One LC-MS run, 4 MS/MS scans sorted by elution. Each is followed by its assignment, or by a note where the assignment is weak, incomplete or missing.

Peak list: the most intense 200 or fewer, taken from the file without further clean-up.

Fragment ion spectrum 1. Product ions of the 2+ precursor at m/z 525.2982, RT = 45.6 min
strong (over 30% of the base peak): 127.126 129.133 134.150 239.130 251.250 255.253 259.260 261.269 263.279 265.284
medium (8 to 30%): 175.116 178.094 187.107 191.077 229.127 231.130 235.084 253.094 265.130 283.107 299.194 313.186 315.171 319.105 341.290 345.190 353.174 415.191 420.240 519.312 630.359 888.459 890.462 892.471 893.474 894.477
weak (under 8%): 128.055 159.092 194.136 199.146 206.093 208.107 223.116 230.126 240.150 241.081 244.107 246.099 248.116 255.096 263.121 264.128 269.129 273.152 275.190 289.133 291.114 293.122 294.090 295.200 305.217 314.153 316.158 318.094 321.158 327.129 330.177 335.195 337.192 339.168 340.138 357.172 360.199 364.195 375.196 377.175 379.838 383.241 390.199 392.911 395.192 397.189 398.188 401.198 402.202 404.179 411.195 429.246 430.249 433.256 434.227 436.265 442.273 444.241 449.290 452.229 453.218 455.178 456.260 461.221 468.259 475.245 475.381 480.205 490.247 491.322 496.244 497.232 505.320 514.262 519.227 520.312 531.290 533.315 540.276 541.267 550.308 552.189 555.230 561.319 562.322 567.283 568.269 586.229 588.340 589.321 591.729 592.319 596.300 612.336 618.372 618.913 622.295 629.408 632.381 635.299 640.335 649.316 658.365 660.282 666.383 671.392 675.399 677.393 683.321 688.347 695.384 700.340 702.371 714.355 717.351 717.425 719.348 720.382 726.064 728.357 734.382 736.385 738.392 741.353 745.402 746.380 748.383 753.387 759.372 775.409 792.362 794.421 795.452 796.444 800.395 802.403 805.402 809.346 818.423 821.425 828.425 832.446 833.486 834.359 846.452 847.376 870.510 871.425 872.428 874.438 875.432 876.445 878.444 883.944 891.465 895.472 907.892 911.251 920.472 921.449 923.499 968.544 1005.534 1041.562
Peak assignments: 127.126 -> reporter, 129.133 -> reporter, 134.150 -> reporter, 175.116 -> y1+, 375.196 -> y3+, 415.191 -> y4-NH3+, 420.240 -> b1+, 491.322 -> a2+, 514.262 -> y5-NH3+, 519.312 -> b2+, 520.312 -> b2+ isotope, 531.290 -> y5+, 612.336 -> y6-H2O+, 618.372 -> b3+, 630.359 -> y6+, 675.399 -> b4+
Match: [TMTpro]-DVVGAER
Reliability: very low

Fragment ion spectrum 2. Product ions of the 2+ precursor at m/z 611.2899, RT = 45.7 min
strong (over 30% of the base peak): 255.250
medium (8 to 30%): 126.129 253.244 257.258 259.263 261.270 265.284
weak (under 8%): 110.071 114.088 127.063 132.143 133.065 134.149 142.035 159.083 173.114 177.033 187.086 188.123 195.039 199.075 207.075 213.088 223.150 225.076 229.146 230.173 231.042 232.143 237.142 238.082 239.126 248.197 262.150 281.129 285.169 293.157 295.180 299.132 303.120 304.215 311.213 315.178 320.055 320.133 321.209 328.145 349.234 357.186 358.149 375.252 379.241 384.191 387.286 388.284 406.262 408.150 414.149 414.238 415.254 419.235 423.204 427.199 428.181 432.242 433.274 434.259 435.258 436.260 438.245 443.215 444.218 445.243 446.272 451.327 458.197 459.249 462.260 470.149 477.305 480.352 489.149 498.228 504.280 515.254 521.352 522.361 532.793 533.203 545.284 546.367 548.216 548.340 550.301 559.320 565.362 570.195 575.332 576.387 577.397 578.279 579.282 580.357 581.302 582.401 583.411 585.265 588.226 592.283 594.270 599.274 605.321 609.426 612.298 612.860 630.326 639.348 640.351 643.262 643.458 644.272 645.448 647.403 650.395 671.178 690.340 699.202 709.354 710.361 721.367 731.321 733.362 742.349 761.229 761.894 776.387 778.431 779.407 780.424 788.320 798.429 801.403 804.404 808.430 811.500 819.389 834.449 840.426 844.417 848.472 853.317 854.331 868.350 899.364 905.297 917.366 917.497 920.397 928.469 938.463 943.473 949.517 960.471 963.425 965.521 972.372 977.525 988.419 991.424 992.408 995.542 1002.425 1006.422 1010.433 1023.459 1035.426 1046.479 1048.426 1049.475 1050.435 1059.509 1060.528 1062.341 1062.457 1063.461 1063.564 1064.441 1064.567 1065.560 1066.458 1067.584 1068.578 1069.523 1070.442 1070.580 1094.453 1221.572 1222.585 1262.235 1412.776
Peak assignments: no ion series assigned
Match: unidentified

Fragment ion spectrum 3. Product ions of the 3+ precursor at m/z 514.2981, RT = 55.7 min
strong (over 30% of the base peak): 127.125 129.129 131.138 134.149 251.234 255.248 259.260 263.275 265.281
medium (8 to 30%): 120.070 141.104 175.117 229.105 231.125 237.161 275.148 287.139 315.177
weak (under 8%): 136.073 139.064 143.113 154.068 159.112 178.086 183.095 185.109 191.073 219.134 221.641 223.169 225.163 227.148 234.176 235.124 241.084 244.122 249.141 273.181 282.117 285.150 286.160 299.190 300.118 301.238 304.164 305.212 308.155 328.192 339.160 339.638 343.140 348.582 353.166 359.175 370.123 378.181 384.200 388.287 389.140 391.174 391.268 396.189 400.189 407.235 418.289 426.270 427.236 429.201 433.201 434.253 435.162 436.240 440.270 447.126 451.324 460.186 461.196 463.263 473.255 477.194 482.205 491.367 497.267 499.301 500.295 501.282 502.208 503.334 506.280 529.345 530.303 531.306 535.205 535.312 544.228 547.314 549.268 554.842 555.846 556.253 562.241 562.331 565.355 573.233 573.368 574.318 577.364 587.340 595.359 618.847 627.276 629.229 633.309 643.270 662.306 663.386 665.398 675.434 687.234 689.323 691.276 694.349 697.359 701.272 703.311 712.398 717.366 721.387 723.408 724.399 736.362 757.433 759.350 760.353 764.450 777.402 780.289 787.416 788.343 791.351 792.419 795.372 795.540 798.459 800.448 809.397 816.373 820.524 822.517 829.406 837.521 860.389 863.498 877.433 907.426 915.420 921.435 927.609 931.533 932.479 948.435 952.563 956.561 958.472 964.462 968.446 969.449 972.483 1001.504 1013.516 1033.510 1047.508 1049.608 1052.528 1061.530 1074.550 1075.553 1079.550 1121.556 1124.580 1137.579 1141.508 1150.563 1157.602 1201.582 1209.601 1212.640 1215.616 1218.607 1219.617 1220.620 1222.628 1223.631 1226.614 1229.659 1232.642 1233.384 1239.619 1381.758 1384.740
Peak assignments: 127.125 -> reporter, 129.129 -> reporter, 131.138 -> reporter, 134.149 -> reporter, 175.117 -> y1+, 304.164 -> y2+, 305.212 -> cleaved tag, 418.289 -> b1+, 433.201 -> y3+, 544.228 -> y4-H2O+, 554.842 -> b4++, 562.241 -> y4+, 691.276 -> y5+
Match: [TMTpro]-LK[TMTpro]EEEER
Reliability: low

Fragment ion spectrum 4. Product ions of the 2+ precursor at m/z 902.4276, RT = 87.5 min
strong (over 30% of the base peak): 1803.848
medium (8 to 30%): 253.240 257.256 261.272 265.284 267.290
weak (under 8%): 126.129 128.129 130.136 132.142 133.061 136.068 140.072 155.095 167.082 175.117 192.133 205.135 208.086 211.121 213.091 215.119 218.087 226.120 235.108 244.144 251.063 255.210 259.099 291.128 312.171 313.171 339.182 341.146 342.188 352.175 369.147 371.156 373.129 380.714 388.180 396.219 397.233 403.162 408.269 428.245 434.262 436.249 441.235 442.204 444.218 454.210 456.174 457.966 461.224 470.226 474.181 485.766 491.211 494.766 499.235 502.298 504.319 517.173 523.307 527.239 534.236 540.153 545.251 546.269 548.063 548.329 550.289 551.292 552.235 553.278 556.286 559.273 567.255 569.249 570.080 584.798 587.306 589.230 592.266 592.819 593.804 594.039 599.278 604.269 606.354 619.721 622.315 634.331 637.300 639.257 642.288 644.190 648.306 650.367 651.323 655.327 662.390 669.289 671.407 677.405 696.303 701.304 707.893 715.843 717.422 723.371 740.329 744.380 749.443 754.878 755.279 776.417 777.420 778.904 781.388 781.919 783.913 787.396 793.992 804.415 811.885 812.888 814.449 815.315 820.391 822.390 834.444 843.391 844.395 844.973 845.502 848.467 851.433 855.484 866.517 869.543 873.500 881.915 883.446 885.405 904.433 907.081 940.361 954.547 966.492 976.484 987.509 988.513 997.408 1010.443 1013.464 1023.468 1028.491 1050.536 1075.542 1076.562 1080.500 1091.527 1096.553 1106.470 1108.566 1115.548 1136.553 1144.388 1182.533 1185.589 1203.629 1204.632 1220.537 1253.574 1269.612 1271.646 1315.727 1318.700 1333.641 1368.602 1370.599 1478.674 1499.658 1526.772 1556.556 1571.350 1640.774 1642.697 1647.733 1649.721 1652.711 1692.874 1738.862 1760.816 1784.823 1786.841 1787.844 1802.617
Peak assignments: 126.129 -> reporter, 128.129 -> reporter, 130.136 -> reporter, 132.142 -> reporter, 175.117 -> y1+, 436.249 -> b1+, 622.315 -> b3+, 723.371 -> b4+, 851.433 -> b5+, 1182.533 -> y9+, 1368.602 -> y11+, 1803.848 -> precursor+
Match: [TMTpro]-MEGTQGMFWEQR
Reliability: low

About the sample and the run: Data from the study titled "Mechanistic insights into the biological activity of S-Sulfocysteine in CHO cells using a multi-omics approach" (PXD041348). Derived from Cricetulus griseus. Experimental condition: run type: fraction series; strain: CHO-K1 GS; material: cells; extract: tryptic peptides, high pH reversed-phase fraction; fraction: fraction 1. The enzyme used for digestion was trypsin. Spectrometer: timsTOF Pro.